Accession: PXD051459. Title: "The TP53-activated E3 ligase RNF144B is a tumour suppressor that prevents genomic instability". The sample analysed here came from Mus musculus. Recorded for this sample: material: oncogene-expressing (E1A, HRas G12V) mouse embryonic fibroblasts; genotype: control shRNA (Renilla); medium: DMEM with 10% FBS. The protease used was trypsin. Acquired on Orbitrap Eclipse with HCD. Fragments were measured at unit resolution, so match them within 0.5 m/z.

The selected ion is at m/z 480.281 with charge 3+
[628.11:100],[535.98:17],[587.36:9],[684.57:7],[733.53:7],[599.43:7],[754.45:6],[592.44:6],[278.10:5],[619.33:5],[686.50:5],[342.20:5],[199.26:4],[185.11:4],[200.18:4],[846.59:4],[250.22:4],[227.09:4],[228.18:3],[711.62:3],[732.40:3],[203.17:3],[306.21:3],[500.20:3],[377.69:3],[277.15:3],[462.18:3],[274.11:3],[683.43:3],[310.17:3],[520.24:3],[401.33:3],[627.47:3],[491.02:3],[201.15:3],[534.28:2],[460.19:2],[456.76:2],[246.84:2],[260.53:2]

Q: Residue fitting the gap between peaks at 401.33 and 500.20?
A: The separation is 98.87, consistent with valine (V) at residue mass 99.07.

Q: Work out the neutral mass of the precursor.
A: Computed: 1437.821 Da. Method: (m/z − 1.00728) × 3.

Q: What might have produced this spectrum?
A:
#1 ALGGC[+57.0215]IRPNVILR, 99%

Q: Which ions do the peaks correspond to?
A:
185.11,b2
401.33,y3
491.02,y8²⁺
500.20,y4
599.43,y10²⁺
628.11,y11²⁺
684.57,y12²⁺

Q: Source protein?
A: tRNA (34-2'-O)-methyltransferase regulator WDR6 (Wdr6, Q99ME2), residues 684 to 696.

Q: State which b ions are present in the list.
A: b2.

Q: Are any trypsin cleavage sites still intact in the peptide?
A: No missed sites.

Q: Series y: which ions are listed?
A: y3, y4, y8, y10, y11 and y12.